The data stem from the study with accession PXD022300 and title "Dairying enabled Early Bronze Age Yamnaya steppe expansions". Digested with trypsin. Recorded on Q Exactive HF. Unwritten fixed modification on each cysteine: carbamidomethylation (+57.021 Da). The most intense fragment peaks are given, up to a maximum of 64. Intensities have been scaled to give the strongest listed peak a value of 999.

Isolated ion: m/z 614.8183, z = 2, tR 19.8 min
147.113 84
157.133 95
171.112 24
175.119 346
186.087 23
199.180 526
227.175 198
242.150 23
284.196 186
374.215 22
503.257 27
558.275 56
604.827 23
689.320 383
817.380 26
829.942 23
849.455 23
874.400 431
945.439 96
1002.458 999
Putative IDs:
1) ILGAGQGEEAQR: 99%
Monoisotopic mass: 1227.6208 Da | Precursor mass error: +1.0 ppm | Matched intensity: 93% | Backbone bonds with an ion: 9 of 11 | Order taken from the database: G7-E8, A10-Q11
Matched peaks: 171.112 is LG internal | 175.119 is y1 | 186.087 is GQ internal | 199.180 is a2 | 227.175 is b2 | 242.150 is LGA internal | 284.196 is b3 | 374.215 is y3 | 503.257 is y4 | 558.275 is y11++ | 689.320 is y6 | 817.380 is y7 | 874.400 is y8 | 945.439 is y9 | 1002.458 is y10